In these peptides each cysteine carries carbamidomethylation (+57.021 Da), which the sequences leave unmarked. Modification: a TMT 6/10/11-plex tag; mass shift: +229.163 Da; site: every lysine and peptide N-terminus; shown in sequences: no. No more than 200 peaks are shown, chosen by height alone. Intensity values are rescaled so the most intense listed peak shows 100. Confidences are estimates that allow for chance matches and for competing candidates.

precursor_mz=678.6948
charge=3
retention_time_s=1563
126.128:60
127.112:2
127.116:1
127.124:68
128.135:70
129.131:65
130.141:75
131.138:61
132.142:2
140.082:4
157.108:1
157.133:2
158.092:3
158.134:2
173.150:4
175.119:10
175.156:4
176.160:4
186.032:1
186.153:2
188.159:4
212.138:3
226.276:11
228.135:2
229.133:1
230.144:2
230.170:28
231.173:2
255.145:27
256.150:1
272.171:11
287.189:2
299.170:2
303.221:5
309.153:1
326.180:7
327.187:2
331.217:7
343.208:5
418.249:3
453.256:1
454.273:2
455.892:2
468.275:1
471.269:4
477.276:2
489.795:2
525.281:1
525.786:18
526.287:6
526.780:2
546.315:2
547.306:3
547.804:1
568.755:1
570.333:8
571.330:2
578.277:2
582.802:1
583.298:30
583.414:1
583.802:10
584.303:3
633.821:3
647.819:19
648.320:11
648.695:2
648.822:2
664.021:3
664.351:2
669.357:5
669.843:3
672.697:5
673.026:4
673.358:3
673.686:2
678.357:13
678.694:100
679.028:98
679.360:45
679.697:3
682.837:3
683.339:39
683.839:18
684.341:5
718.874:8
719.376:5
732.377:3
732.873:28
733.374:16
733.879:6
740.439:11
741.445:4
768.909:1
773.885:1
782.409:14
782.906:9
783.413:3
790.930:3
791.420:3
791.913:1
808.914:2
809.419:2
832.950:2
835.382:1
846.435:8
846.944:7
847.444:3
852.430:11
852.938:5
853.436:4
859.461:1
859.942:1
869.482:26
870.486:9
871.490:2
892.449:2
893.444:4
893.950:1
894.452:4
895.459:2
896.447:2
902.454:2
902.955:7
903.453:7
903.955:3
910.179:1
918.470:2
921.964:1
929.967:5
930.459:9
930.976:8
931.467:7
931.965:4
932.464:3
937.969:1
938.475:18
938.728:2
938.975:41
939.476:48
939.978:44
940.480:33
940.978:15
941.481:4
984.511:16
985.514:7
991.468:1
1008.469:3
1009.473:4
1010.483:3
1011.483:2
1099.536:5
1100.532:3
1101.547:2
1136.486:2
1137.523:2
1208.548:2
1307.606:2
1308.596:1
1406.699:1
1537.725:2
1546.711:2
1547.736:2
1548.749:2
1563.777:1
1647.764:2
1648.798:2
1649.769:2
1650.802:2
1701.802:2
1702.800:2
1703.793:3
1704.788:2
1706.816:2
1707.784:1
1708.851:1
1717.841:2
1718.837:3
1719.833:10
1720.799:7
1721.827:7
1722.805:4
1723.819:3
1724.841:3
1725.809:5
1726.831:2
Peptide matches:
1. TSCKDDEAVVQAPR (confidence 0.99)
Mods: only the fixed ones
Theoretical neutral mass: 2033.0617 Da
Mass error: +0.4 ppm
Intensity explained: 68%
Backbone bonds with an ion: 13 of 13
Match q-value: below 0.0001
Source protein: Nuclear pore complex protein Nup214 (NUP214, P35658)
Position in protein: 1001-1014
Taxon: Homo sapiens
Precursor neutral mass: 2033.063 Da
Fragment assignments: 175.12 y(1), 272.17 y(2), 343.21 y(3), 471.27 y(4), 570.33 y(5), 740.44 y(7), 869.48 y(8), 984.51 y(9), 1099.54 y(10), 808.91 y(12)++, 852.43 y(13)++, 331.22 b(1), 418.25 b(2), 578.28 b(3), 468.28 b(4)++, 525.79 b(5)++, 583.30 b(6)++, 647.82 b(7)++, 683.34 b(8)++, 732.87 b(9)++, 782.41 b(10)++, 846.44 b(11)++, 157.11 y(1)-H2O, 158.09 y(1)-NH3, 255.15 y(2)-NH3, 326.18 y(3)-NH3, 453.26 y(4)-H2O, 921.96 b(13)-NH3++, 303.22 a(1), 678.69 prec+++, 228.14 internal-VQ, 299.17 internal-VQA, 230.17 cleaved tag, 126.13 reporter, 127.12 reporter, 128.14 reporter, 129.13 reporter, 130.14 reporter, 131.14 reporter, 132.14 reporter 13C, 231.17 cleaved tag 13C, 256.15 y(2)-NH3 13C, 526.29 b(5)++ 13C, 583.80 b(6)++ 13C, 584.30 b(6)++ 13C2, 648.32 b(7)++ 13C, 648.82 b(7)++ 13C2, 679.03 prec+++ 13C, 679.36 prec+++ 13C2, 679.70 prec+++ 13C3, 683.84 b(8)++ 13C, 684.34 b(8)++ 13C2, 733.37 b(9)++ 13C, 733.88 b(9)++ 13C2, 741.45 y(7) 13C, 782.91 b(10)++ 13C, 783.41 b(10)++ 13C2, 809.42 y(12)++ 13C, 846.94 b(11)++ 13C, 847.44 b(11)++ 13C2, 852.94 y(13)++ 13C, 853.44 y(13)++ 13C2, 870.49 y(8) 13C, 871.49 y(8) 13C2, 985.51 y(9) 13C, 1100.53 y(10) 13C

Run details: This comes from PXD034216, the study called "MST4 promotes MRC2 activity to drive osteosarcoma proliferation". The sample was taken from Homo sapiens. Recorded for this sample: strain: SaOS-2; material: osteosarcoma cells; tmt mix: MST4 overexpression and empty vector control, three replicates each. Proteolysis: trypsin. Precursors were fragmented using HCD; instrument: Orbitrap Fusion.